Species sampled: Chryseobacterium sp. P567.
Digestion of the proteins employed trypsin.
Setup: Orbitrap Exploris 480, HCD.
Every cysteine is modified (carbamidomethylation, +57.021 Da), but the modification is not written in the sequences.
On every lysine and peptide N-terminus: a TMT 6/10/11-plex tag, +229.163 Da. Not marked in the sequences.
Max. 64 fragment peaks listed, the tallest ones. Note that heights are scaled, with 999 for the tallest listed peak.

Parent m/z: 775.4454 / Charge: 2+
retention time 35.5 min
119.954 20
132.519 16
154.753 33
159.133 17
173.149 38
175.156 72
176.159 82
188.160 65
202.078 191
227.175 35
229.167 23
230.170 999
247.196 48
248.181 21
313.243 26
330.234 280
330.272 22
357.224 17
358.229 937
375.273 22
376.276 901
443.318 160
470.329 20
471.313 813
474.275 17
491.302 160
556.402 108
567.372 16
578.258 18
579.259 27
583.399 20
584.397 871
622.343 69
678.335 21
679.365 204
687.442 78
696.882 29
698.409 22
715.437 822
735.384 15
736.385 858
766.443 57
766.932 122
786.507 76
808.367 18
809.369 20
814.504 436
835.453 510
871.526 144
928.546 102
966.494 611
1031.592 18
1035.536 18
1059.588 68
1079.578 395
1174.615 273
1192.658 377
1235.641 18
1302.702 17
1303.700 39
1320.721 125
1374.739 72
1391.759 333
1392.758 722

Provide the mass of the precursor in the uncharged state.
(m/z − 1.00728) × 2 = 1548.876 Da.

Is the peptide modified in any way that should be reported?
No, none.

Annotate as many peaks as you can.
376.276 y1+ +K, 491.302 y2+ +D, 622.343 y3+ +M, 679.365 y4+ +G, 736.385 y5+ +G, 835.453 y6+ +V, 966.494 y7+ +M, 1079.578 y8+ +L, 1192.658 y9+ +L, 358.229 b1+ +Q, 471.313 b2+ +L, 584.397 b3+ +L, 715.437 b4+ +M, 814.504 b5+ +V, 871.526 b6+ +G, 928.546 b7+ +G, 1059.588 b8+ +M, 1174.615 b9+ +D, 474.275 y2-NH3+, 567.372 b3-NH3+, 698.409 b4-NH3+, 330.234 a1+, 443.318 a2+, 556.402 a3+, 687.442 a4+, 786.507 a5+, 1031.592 a8+, 766.443 precursor-H2O++, 766.932 precursor-NH3++, 227.175 internal-LL, 230.170 cleaved tag

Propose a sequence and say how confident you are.
QLLMVGGMDK (confident)

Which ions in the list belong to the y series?
y1, y2, y3, y4, y5, y6, y7, y8 and y9.

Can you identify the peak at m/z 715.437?
The ion at m/z 715.437 is b4+, corresponding to the first 4 residues (QLLM), charge 1+.

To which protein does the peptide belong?
Aspartate--tRNA ligase (aspS, A0AAD0YWH6, Chryseobacterium indologenes), residues 202 to 211; it is shared, with other genes numbering 1.

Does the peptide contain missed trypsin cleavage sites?
Zero missed sites.